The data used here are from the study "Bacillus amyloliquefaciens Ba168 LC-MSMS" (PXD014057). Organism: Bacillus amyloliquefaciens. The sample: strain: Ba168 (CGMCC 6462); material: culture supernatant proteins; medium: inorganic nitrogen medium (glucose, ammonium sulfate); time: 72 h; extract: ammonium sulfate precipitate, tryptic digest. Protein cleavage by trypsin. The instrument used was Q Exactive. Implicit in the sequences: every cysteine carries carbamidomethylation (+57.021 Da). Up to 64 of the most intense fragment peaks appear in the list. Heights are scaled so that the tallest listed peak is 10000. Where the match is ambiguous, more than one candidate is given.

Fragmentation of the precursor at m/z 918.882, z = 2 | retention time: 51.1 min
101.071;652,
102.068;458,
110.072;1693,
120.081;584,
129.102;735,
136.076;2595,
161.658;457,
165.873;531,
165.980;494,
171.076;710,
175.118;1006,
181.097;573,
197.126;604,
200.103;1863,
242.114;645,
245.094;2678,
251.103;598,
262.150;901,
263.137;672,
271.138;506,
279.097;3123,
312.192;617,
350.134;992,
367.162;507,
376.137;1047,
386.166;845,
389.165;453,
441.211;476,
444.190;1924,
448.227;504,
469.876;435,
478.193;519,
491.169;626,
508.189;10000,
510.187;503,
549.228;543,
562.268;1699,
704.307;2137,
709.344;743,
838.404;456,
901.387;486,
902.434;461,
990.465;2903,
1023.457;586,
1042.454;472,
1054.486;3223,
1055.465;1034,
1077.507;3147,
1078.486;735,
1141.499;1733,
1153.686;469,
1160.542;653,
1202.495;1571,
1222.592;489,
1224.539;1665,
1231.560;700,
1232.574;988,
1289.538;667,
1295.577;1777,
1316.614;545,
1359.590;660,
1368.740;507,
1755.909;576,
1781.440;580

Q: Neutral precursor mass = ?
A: It comes to 1835.749 Da, via (m/z − 1.00728) × 2.

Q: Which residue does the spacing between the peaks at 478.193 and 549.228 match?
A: The distance between the peaks is 71.035, which fits the residue mass of alanine (A), 71.037.

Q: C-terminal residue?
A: The residue is arginine (R).

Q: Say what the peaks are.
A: 101.071 [imm Q], 120.081 [imm F], 136.076 [imm Y], 175.118 [y1], 251.103 [a2], 262.150 [y2], 271.138 [int(AQA)], 279.097 [b2], 350.134 [b3], 386.166 [int(DAQA)], 448.227 [y3], 478.193 [b4], 549.228 [b5], 562.268 [y4], 709.344 [y5], 1054.486 [y8], 1077.507 [y9-64], 1141.499 [y9], 1224.539 [y10-64], 1295.577 [y11-64], 1359.590 [y11]

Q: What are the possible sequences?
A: YDAQAM[Oxidation]SPTM[Oxidation]FNWSR 90%

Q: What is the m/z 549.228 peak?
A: What appears at m/z 549.228 is b5, namely the first 5 residues (YDAQA), charge 1+.

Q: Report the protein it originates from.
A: Pyrrolo-quinoline quinone repeat domain-containing protein (BKP66_06095, A0AAP7TBB0), residues 63 to 77; it is shared, with other genes numbering 1.

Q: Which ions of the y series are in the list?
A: y1, y2, y3, y4, y5, y8, y9 and y11.

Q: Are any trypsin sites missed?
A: Zero.